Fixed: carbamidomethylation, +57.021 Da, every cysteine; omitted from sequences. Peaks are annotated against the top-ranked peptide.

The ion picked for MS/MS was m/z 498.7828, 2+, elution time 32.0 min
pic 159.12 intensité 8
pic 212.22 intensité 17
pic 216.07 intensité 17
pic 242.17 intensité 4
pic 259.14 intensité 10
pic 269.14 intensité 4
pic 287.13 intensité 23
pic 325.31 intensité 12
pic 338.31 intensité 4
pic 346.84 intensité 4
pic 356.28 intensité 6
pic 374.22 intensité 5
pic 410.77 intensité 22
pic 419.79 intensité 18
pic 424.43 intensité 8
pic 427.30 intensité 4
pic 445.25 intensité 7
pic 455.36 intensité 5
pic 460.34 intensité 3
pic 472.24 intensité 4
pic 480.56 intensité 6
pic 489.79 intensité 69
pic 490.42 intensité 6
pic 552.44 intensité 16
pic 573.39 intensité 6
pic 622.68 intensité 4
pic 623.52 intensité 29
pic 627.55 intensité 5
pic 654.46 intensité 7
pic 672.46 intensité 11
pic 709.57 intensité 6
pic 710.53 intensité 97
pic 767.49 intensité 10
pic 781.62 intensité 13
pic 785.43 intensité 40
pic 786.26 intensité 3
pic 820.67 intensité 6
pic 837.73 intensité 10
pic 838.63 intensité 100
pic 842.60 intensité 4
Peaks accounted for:
ion	m/z
y2 +GK[Label:13C(6)15N(2)]	212.22
y3 +L	325.31
y4 +V	424.43
y5 +Q	552.44
y6 +A	623.52
y7 +S	710.53
y8 +A	781.62
y9 +G	838.63
y9 2+	419.79
y10 2+ +A	455.36
b2 +SA	159.12
b3 +G	216.07
b4 +A	287.13
b5 +S	374.22
b6 +A	445.25
b7 +Q	573.39
b8 +V	672.46
b9 +L	785.43
b10 +G	842.60
y7-H2O 2+	346.84
y9-H2O	820.67
b4-H2O	269.14
b5-H2O	356.28
b6-H2O	427.30
b8-H2O	654.46
b9-H2O	767.49
a4	259.14
precursor-H2O 2+	489.79
b9 M+1	786.26
Likeliest peptide: SAGASAQVLGK[Label:13C(6)15N(2)]
Estimated confidence: near certain
Elemental formula: C35[13C]6H73N11[15N]2O15 | Monoisotopic mass: 995.5491 Da | Intensity explained: 88% | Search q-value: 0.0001 | Organism: Staphylococcus aureus | Order not shown by the fragments: none

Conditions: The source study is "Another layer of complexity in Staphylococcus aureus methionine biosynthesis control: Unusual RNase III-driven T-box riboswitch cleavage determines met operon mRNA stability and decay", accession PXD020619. This one is from Staphylococcus aureus subsp. aureus str. Newman. Digestion protease: trypsin. How were the ions fragmented? By CID. Fragments were measured at unit resolution, so match them within 0.5 m/z.